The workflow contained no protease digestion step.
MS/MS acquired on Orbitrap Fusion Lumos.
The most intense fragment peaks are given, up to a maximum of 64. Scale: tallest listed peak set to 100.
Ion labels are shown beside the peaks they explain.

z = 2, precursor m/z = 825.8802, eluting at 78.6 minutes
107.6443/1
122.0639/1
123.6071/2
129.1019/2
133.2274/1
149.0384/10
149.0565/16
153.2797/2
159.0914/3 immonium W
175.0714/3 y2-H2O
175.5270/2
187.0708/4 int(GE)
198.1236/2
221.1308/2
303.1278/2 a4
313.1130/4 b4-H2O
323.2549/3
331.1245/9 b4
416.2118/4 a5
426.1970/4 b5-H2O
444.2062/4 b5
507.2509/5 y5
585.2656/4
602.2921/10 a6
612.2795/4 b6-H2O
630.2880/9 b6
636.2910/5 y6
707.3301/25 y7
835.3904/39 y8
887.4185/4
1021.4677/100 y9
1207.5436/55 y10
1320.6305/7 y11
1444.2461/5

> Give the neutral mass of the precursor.
M = (m/z − 1.00728) × 2 = 1649.746 Da.

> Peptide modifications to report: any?
No, none.

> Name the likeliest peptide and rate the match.
GSGELWWQAERASSS
Certainty: 99%